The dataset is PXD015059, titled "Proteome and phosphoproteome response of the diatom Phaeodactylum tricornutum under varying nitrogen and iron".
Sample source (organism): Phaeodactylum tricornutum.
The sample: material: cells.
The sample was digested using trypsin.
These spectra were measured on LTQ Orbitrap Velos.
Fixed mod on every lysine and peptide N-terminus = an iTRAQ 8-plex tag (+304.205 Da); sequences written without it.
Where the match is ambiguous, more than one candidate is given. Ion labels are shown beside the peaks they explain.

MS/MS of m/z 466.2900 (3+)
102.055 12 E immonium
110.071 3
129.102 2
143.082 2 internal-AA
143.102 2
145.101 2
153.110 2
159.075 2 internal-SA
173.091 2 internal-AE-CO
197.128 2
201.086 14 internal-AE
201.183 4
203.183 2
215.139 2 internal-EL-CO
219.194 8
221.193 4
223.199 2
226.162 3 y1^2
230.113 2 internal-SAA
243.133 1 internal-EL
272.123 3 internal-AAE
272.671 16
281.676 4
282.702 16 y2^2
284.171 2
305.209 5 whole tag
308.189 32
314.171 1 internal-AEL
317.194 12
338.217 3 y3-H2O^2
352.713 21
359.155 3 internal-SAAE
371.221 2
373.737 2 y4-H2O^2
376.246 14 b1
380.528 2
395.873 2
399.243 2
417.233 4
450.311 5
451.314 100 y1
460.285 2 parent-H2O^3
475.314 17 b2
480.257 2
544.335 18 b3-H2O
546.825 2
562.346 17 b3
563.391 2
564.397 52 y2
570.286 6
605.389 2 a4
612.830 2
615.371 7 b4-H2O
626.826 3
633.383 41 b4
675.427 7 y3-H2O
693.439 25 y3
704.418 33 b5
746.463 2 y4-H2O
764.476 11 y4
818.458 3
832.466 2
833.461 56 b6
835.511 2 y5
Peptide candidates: {"AVSAAELK": "99%"}
Mods: only the fixed ones
Monoisotopic mass: 1395.8547 Da
Mass error: -4.7 ppm
Share of listed intensity explained: 75%
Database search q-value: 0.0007
Protein's organism: Phaeodactylum tricornutum